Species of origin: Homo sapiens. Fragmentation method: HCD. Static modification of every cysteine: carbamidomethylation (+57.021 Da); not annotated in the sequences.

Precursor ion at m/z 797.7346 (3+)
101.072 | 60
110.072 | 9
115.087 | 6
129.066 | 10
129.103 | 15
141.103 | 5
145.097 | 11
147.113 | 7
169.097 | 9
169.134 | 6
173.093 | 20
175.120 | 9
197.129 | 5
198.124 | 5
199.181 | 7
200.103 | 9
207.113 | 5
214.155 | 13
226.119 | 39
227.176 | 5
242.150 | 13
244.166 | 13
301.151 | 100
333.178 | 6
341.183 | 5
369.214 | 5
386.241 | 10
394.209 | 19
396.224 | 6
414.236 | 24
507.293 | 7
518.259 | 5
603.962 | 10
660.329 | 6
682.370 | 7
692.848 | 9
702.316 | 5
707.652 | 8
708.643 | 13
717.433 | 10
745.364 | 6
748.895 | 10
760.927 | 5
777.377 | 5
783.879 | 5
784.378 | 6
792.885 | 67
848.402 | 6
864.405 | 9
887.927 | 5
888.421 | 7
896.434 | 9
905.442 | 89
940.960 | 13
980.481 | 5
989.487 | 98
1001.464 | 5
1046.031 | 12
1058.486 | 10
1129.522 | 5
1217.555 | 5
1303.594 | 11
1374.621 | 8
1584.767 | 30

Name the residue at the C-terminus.
Lysine (K)

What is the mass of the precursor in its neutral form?
From (m/z − 1.00728) × 3 we get 2390.182 Da.

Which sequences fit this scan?
TAQLPAPQPLASSAGHSTASGQGEK (confident)

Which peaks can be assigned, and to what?
101.072 (Q immonium); 110.072 (H immonium); 129.066 (AG internal); 129.103 (y1-H2O); 141.103 (PA-CO internal); 145.097 (a2); 147.113 (y1); 169.097 (PA internal); 173.093 (b2); 198.124 (PQ-CO internal); 200.103 (AQ internal); 214.155 (QL-CO internal); 226.119 (PQ internal); 242.150 (QL internal); 301.151 (b3); 333.178 (y3); 369.214 (PLAS internal); 386.241 (a4); 394.209 (PAPQ internal); 396.224 (b4-H2O); 414.236 (b4); 507.293 (PQPLA internal); 518.259 (y5); 777.377 (y8); 783.879 (y17-H2O^2); 784.378 (y17-NH3^2); 792.885 (y17^2); 848.402 (y18-NH3^2); 864.405 (y9); 896.434 (y19-H2O^2); 905.442 (y19^2); 940.960 (y20^2); 980.481 (y21-H2O^2); 989.487 (y21^2); 1001.464 (y10); 1046.031 (y22^2); 1058.486 (y11); 1129.522 (y12); 1303.594 (y14); 1374.621 (y15); 1584.767 (y17)

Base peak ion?
The m/z 301.151 peak is b3, meaning the first 3 residues (TAQ), charge 1+.